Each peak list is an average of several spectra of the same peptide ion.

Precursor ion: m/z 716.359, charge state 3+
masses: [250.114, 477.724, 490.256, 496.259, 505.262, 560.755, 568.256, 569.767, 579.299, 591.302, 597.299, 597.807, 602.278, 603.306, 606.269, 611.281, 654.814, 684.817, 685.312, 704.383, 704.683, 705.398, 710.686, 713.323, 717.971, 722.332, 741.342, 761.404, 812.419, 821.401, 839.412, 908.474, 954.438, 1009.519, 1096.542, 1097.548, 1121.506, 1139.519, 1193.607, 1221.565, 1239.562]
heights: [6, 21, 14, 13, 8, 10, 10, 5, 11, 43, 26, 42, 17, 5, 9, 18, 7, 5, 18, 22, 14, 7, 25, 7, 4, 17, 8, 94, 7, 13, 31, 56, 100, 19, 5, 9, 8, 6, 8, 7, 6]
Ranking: {"TTIHDATVDPSTFGLTEVSR": "almost certain"}
Mods: none; Chemical formula: C92H147N25O34; Calculated mass: 2146.0542 Da; Matched intensity: 76%; Backbone bonds with an ion: 10 of 19
Peak identities:
b9: 954.438
y7: 761.404
y8: 908.474
y5: 591.302
b8: 839.412
y11²⁺: 597.299
y6: 704.383
b9²⁺: 477.724
y9: 1009.519
b12-H2O²⁺: 611.281
b14²⁺: 722.332
y4: 490.256
y9-H2O²⁺: 496.259
b8-H2O: 821.401
b11-H2O²⁺: 560.755
b5: 568.256
y11: 1193.607
y9²⁺: 505.262
b14-H2O²⁺: 713.323
y6 13C: 705.398
b12-H2O: 1221.565
y12²⁺: 654.814
b12: 1239.562
int. PSTFGL: 603.306
b11²⁺: 569.767
y10: 1096.542
b13-H2O²⁺: 684.817

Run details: The sample was prepared from Zea mays. How were the ions fragmented? By CID.